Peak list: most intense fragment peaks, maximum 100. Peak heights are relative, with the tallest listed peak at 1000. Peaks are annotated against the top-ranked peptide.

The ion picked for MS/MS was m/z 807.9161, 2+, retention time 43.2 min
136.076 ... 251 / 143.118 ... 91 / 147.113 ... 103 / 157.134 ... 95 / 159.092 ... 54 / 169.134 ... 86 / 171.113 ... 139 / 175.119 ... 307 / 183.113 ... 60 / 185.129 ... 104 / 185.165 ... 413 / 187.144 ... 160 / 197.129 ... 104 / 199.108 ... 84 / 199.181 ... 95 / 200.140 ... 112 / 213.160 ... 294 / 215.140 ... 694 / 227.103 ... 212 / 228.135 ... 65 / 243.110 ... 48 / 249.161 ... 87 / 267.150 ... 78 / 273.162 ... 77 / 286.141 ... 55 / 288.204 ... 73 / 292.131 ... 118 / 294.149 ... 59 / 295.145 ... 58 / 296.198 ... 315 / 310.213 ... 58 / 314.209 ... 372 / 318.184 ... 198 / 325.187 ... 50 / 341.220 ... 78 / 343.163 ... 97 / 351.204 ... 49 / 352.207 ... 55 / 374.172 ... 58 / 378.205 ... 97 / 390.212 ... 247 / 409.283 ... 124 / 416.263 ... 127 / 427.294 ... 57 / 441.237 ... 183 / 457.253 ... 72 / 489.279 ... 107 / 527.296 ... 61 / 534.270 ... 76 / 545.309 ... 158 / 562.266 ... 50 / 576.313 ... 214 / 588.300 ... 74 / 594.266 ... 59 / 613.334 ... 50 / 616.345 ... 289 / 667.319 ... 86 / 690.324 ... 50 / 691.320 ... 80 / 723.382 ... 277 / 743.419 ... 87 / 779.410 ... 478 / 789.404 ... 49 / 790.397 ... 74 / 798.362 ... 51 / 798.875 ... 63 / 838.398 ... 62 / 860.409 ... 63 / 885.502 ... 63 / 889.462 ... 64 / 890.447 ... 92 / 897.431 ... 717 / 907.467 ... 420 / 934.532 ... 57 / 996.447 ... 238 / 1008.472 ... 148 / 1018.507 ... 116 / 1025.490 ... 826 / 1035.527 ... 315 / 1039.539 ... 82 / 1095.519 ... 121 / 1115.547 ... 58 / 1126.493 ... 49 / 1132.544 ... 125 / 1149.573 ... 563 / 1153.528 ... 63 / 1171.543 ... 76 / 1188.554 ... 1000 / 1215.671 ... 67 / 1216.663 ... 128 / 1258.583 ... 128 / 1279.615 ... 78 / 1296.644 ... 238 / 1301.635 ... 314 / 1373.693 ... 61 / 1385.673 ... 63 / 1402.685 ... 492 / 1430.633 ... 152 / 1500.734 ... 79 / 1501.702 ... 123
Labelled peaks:
* 175.119 = y1
* 390.212 = y3
* 489.279 = y4
* 576.313 = y5
* 723.382 = y6
* 897.431 = y7
* 1025.490 = y8
* 1188.554 = y9
* 1301.635 = y10
* 1402.685 = y11
* 213.160 = b2
* 314.209 = b3
* 427.294 = b4
* 1039.539 = b8
* 1008.472 = y8-NH3
* 1385.673 = y11-NH3
* 296.198 = b3-H2O
* 409.283 = b4-H2O
* 185.165 = a2
* 187.144 = internal-IT-CO
* 197.129 = internal-IT-H2O
* 215.140 = internal-IT
* 292.131 = internal-YQ
* 378.205 = internal-TLY
* 136.076 = Imm-Y
Assignment: VITLYQC[+71.0371]FSVSQR
Match probability: 90%
Calculated mass: 1613.8236 Da | Error: -3.7 ppm | Matched intensity: 48% | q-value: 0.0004 | Source protein: Insulin receptor substrate 4 (IRS4, O14654) | Protein's organism: Homo sapiens

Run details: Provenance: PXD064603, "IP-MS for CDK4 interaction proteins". The material is from Homo sapiens. Digestion was done with trypsin. Instrument: Orbitrap Fusion Lumos, HCD.